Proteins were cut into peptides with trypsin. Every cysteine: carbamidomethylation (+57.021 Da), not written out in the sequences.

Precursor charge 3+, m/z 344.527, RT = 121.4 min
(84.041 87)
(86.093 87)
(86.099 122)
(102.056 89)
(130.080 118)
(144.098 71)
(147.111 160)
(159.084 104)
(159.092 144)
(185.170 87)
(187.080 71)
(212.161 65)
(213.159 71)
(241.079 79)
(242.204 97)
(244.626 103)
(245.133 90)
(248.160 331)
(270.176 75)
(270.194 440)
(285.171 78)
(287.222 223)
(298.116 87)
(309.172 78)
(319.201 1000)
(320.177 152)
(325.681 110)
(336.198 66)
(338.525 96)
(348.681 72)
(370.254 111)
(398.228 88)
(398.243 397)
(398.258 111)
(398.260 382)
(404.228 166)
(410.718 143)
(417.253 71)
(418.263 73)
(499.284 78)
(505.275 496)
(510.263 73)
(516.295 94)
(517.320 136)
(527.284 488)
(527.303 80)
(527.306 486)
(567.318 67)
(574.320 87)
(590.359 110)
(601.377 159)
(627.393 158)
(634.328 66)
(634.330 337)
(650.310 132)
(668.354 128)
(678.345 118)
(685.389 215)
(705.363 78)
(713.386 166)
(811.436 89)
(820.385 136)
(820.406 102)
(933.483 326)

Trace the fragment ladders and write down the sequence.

The precursor, m/z 344.527 with charge state 3+, has neutral mass 1030.559 Da.

y ladder, read from the C-terminal end, beginning with water plus a proton (19.018):
y1 147.111: +128.093 = K
y2 248.160: +101.049 = T
y3 319.201: +71.041 = A
y4 505.275: +186.074 = W
y5 634.328: +129.053 = E
Delta (MH+ - last y): 397.24 = residues not identified by this step

b series, N-terminal end first, starting from the mass of a proton (1.007):
b2 270.194: +269.187 = a gap consistent with L/I + R
b3 398.258: +128.064 = Q
b4 527.303: +129.045 = E
b5 713.386: +186.083 = W
Final b -> MH+ less water: 300.17 = residues not identified by this step

The steps fix {269.187}QEWATK, where a mass stands for residues that they leave open.

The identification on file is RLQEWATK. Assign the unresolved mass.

- RL: calculated 269.185, observed 269.187
The peptide's calculated mass is 1030.556 Da.

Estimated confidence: very strong, 99%
Peaks accounted for:
mz,ion
319.201,y3
505.275,y4
270.194,b2
248.160,y2
685.389,a5
713.386,b5
147.111,y1
159.092,imm W
86.099,imm L/I
370.254,a3
398.258,b3
244.626,y4-17^2+
242.204,a2
338.525,p-18^3+
516.295,p^2+
102.056,imm E
527.303,b4
510.263,b4-17
348.681,b5-17^2+
634.328,y5